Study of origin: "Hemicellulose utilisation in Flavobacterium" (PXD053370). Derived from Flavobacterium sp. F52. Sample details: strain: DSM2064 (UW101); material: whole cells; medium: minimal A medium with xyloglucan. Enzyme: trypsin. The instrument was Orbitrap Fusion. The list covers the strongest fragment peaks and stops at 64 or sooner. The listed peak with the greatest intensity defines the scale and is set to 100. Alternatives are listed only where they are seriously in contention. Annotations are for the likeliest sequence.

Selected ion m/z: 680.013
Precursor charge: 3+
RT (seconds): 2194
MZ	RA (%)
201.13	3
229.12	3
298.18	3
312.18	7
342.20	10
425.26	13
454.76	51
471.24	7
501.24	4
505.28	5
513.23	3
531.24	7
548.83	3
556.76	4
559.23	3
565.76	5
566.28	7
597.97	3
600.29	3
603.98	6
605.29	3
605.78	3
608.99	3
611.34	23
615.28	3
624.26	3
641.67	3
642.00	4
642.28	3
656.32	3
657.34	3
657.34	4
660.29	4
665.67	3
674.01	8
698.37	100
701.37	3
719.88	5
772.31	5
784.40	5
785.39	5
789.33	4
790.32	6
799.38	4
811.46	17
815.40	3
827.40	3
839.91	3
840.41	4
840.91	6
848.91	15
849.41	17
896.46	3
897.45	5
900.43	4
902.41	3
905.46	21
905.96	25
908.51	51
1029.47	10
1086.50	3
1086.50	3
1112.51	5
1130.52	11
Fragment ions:
ion	m/z
y5	698.37
y7	908.51
y7²⁺	454.76
y15²⁺+i	905.96
y4	611.34
y15²⁺	905.46
y14²⁺+i	849.41
y6	811.46
y14²⁺	848.91
y3	425.26
b10	1130.52
b3	342.20
b9	1029.47
parent-H2O³⁺	674.01
y14³⁺	566.28
b4	471.24
y2	312.18
y15³⁺	603.98
y14-NH3²⁺+i	840.91
b10²⁺	565.76
b7	785.39
y8²⁺	505.28
y13²⁺	784.40
y12²⁺	719.88
b10-H2O	1112.51
y16³⁺+i	642.00
b8	900.43
b10-H2O²⁺	556.76
y14-NH3²⁺	840.41
b2	229.12
y14-H2O²⁺	839.91
internal-PIS	298.18
b11-NH3²⁺	605.78
b5	600.29
y15-H2O²⁺	896.46
b11-H2O²⁺	605.29
y16³⁺	641.67
Matches:
1) DLIEEKGDETPISWLHR | almost certain, 99%
Molecular formula: C90H140N24O30; Monoisotopic mass: 2037.0167 Da; Cleavages seen: 14 of 16; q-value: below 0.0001; Neutral mass: 2037.017 Da; Residues the ladder does not order: K6-G7, H16-R17